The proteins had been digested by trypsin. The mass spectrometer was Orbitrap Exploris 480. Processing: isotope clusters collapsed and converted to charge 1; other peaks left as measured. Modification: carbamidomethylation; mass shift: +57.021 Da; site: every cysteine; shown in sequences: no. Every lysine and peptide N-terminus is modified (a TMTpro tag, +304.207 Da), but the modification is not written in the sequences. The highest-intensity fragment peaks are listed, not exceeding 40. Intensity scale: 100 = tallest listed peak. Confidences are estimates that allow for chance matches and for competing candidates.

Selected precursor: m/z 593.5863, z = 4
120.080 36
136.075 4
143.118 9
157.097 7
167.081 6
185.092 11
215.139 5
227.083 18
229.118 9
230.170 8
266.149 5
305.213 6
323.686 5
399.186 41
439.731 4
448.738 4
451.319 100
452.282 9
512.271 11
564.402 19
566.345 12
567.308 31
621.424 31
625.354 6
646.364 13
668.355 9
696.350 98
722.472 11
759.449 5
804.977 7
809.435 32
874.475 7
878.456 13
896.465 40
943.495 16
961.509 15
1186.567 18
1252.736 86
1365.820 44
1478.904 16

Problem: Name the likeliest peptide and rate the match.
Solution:
1) FDELSPSVDLLETGIK - 0.99

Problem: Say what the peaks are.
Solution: 451.319 y1 | 696.350 b3 | 399.186 PSVD internal | 896.465 b5 | 120.080 Imm-F | 809.435 b4 | 621.424 y3 | 567.308 b2 | 564.402 y2 | 878.456 b5-H2O | 722.472 y4 | 185.092 SP internal | 512.271 PSVDL internal | 452.282 b1 | 229.118 DL internal | 668.355 a3 | 157.097 SP-CO internal | 167.081 SP-H2O internal | 625.354 PSVDLL internal | 305.213 intact tag

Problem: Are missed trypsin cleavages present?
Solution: Missed sites: 0.

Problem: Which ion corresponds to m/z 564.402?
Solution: Assignment for m/z 564.402: y2, i.e. the last 2 residues (IK), charge 1+.

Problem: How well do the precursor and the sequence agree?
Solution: The m/z calculates to 593.5868, so the error is -0.8 ppm.

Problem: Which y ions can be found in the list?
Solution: y1, y2, y3 and y4.